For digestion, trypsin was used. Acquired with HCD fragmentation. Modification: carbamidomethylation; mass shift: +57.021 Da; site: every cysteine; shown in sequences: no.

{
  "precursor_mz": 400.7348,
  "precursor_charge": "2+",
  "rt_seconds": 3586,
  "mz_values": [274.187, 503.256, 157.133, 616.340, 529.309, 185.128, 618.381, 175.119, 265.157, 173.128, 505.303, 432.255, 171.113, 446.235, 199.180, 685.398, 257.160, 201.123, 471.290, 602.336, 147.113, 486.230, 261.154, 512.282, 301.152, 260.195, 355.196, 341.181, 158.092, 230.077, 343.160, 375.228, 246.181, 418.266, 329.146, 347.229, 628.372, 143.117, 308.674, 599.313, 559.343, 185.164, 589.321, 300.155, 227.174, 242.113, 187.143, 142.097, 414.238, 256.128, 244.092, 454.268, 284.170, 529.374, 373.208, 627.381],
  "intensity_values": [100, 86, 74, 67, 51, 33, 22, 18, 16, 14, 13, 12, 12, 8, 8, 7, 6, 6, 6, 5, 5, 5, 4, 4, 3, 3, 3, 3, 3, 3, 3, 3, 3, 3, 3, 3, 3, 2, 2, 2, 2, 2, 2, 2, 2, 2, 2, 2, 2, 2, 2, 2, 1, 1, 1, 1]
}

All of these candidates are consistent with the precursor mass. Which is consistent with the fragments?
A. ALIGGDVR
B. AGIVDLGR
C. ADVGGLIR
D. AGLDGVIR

The answer is ALIGGDVR, option A. In terms of matched b and y ions, the counts are 7 for A, 1 for B, 2 for C and 1 for D.

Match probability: 0.99
Annotated peaks: 143.12 int IG-CO | 157.13 a(2)+ | 158.09 y(1)-NH3+ | 171.11 int IG | 175.12 y(1)+ | 185.13 b(2)+ | 199.18 int LI-CO | 227.17 int LI | 230.08 int GGD | 257.16 y(2)-NH3+ | 274.19 y(2)+ | 308.67 y(6)++ | 329.15 int GGDV | 343.16 int IGGD | 446.24 y(4)+ | 486.23 y(5)-NH3+ | 503.26 y(5)+ | 599.31 y(6)-NH3+ | 616.34 y(6)+